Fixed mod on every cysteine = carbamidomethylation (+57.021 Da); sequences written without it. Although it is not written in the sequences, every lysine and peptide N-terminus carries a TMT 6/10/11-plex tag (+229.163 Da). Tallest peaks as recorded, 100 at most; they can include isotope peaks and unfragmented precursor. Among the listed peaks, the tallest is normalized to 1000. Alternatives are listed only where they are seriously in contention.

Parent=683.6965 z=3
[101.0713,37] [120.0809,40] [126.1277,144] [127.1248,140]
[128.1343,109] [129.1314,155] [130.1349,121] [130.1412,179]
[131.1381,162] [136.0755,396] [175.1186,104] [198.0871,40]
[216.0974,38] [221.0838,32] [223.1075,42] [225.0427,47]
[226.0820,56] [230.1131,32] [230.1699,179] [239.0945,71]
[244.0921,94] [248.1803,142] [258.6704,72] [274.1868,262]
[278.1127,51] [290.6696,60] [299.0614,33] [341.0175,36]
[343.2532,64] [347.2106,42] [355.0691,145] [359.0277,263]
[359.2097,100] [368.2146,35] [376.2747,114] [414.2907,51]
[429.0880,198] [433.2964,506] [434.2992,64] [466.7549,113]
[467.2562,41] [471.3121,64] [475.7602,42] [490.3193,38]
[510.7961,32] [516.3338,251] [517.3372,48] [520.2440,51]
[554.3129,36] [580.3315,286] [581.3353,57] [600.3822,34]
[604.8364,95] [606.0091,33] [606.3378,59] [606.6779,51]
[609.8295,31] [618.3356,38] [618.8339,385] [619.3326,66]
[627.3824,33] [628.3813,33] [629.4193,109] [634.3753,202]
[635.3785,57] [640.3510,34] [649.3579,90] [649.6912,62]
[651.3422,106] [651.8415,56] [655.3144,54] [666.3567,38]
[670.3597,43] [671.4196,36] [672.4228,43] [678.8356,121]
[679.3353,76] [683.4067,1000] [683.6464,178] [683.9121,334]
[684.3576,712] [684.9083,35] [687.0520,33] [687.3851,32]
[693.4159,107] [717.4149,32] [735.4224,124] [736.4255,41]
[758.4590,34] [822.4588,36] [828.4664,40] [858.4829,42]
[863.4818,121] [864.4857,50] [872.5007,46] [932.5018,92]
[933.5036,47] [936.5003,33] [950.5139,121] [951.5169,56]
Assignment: IAGYTQSYNELM[Oxidation]GK (near certain, 99%)
Formula: C85[13C]8H147N19[15N]2O28S; Explained intensity: 43%; Bond coverage: 13 of 13; Source protein: HU family DNA-binding protein (DQK91_09315, A0A6P1ZGJ5); Protein positions: 134-147; Protein's organism: Oceanidesulfovibrio marinus
Interpreted peaks: immonium Q at 101.0713, reporter ion at 126.1277, reporter ion at 127.1248, reporter ion at 128.1343, reporter ion at 129.1314, reporter ion at 130.1349, reporter ion at 130.1412, reporter ion at 131.1381, immonium Y at 136.0755, cleaved tag at 230.1699, y_3-CH4SO^2 at 258.6704, y_3^2 at 290.6696, b_1 at 343.2532, y_4^2 at 347.2106, y_1 at 376.2747, b_2 at 414.2907, y_2 at 433.2964, y_2 isotope at 434.2992, b_3 at 471.3121, y_3-CH4SO at 516.3338, y_3-CH4SO isotope at 517.3372, y_3 at 580.3315, y_3 isotope at 581.3353, y_4-CH4SO at 629.4193, b_4 at 634.3753, b_4 isotope at 635.3785, y_4 at 693.4159, b_5-H2O at 717.4149, b_5 at 735.4224, b_5 isotope at 736.4255, y_5-CH4SO at 758.4590, y_5 at 822.4588, b_6 at 863.4818, b_6 isotope at 864.4857, y_6-CH4SO at 872.5007, b_7-H2O at 932.5018, b_7-H2O isotope at 933.5036, y_6 at 936.5003, b_7 at 950.5139, b_7 isotope at 951.5169

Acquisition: The sample was obtained from Oceanidesulfovibrio marinus. Sample details: run type: fraction series; strain: CS1; material: cells. Protein cleavage by trypsin. Acquisition details: instrument Q Exactive Plus, fragmentation HCD.